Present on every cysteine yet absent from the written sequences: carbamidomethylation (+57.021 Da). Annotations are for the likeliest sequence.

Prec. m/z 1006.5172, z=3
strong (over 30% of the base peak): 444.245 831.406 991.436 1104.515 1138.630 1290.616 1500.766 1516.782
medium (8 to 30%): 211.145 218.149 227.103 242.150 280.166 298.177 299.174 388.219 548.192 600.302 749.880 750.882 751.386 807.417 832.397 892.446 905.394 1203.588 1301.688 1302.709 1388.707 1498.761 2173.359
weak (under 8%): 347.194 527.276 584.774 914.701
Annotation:
| m/z | ion |
|---|---|
| 218.149 | y2 |
| 347.194 | y3 |
| 444.245 | y4 |
| 831.406 | y7 |
| 991.436 | y8 |
| 1104.515 | y9 |
| 1203.588 | y10 |
| 1290.616 | y11 |
| 1500.766 | y13 |
| 750.882 | y13^2 |
| 299.174 | b3 |
| 1138.630 | b10 |
| 1301.688 | b11 |
| 1388.707 | b12 |
| 1516.782 | b13 |
| 807.417 | b14^2 |
| 1498.761 | b13-18 |
| 749.880 | b13-18^2 |
| 211.145 | internal PL |
| 227.103 | internal PE |
| 242.150 | internal LQ |
| 280.166 | internal PLS-18 |
| 298.177 | internal PLS |
| 751.386 | y13^2+i |
Possible sequences:
1. GLQLSLLEHFYSQPLSVLCCNLPEAK as its M+1 isotope, 0.90
Formula: C135H214N34O40S2 | Backbone bonds with an ion: 14 of 25 | From protein: Origin recognition complex subunit 3 (ORC3, Q9UBD5) | Protein positions: 327-352 | Taxon: Homo sapiens

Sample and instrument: Species of origin: Homo sapiens. The study identifies SUMO-2 target proteins whose SUMOylation changes under replication stress in human cells. U2OS cells expressing His10-SUMO-2 were treated with hydroxyurea for 0, 2 or 24 hours, with parental U2OS cells as purification control, in five biological replicates; a site-specific approach mapped SUMO-2 acceptor lysines. Sample details: strain: U2OS; treatment: untreated; time: 0 h; extract: His10-SUMO-2 conjugate purification (denaturing). The proteins were cleaved with trypsin. Fragmentation method: HCD.